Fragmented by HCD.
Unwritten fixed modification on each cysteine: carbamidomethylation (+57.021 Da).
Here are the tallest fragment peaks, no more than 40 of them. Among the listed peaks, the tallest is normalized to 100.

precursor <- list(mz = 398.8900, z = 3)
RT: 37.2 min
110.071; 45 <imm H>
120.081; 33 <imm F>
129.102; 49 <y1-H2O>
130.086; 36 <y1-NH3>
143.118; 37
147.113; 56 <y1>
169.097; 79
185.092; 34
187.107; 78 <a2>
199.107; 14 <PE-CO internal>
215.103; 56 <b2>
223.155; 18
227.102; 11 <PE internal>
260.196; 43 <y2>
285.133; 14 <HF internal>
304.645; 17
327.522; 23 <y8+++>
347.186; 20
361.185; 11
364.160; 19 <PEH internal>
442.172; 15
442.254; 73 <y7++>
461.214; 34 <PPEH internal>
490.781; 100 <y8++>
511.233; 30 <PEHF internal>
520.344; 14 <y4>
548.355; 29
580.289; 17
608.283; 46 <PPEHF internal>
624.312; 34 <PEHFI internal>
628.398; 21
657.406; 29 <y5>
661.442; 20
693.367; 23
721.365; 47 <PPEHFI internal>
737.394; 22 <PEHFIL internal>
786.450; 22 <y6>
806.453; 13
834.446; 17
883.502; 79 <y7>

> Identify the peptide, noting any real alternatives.
* VDPPEHFILK (99%)